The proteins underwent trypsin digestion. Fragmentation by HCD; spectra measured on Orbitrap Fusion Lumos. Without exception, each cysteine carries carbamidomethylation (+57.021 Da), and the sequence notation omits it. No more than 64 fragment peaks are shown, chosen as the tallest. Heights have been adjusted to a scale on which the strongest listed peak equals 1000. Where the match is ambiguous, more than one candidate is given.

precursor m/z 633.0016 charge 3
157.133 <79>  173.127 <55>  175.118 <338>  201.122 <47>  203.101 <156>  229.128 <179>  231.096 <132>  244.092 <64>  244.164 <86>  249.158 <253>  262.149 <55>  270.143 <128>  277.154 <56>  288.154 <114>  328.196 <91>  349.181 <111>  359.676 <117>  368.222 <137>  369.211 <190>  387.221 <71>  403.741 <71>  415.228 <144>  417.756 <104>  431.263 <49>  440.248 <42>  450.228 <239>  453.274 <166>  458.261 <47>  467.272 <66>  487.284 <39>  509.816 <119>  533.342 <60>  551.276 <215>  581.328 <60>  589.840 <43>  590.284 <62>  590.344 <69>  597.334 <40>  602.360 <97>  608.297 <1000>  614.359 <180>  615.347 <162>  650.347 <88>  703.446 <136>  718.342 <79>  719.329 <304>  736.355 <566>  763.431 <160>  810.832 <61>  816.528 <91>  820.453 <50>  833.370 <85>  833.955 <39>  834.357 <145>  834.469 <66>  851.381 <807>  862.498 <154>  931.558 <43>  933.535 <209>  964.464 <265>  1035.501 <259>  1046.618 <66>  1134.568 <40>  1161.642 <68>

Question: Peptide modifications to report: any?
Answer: Negative.

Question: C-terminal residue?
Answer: The residue is arginine (R).

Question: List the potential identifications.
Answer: TEKKYIVALDQGTTSSR (0.99)

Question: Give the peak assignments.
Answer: [(175.118, "y1"), (203.101, "a2"), (231.096, "b2"), (244.092, "DQ internal"), (249.158, "YI-CO internal"), (262.149, "y2"), (277.154, "YI internal"), (349.181, "y3"), (359.676, "y7-H2O(2+)"), (450.228, "y4"), (458.261, "b8-H2O(2+)"), (467.272, "b8(2+)"), (487.284, "b4"), (533.342, "KKYI internal"), (551.276, "y5"), (581.328, "b10(2+)"), (590.284, "y6-H2O"), (608.297, "y6"), (650.347, "b5"), (718.342, "y7-H2O"), (719.329, "y7-NH3"), (736.355, "y7"), (763.431, "b6"), (833.370, "y8-H2O"), (833.955, "y15(2+)"), (834.357, "y8-NH3"), (851.381, "y8"), (862.498, "b7"), (933.535, "b8"), (964.464, "y9"), (1035.501, "y10"), (1046.618, "b9"), (1134.568, "y11"), (1161.642, "b10")]

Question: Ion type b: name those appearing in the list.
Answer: b2, b4, b5, b6, b7, b8, b9 and b10.